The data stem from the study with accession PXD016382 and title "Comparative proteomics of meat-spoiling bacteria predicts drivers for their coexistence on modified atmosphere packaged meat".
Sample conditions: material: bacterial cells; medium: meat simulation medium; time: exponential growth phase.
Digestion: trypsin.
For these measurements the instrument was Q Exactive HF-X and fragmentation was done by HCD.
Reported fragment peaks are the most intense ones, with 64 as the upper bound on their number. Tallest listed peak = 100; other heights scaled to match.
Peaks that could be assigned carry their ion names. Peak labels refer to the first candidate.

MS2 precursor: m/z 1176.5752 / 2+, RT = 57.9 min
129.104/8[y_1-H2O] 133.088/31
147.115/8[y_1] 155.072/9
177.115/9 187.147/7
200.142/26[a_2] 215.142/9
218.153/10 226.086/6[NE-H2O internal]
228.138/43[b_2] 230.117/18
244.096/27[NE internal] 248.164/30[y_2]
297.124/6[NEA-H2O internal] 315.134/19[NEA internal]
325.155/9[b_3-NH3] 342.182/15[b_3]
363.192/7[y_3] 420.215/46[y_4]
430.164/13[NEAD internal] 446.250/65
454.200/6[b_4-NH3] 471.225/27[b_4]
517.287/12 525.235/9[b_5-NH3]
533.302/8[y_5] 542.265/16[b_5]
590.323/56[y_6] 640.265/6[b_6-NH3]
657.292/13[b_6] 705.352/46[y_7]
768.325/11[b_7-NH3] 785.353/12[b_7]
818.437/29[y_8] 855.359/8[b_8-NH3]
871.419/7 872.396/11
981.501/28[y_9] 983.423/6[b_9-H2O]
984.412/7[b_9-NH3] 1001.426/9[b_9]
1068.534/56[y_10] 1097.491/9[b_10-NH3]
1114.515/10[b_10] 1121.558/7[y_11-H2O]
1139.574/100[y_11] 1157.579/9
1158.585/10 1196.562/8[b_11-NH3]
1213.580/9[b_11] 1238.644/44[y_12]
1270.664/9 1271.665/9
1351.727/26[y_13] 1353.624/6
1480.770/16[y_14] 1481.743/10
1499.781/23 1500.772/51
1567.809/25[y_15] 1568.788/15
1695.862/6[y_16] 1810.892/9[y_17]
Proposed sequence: NLNEADQSELVASYIDGLGDTK
ID confidence: probable, 90%
Elemental formula: C99H158N26O40
Calculated monoisotopic mass: 2351.1129 Da
Precursor mass error: +9.8 ppm
Share of listed intensity explained: 73%
Cleavages seen: 20 of 21
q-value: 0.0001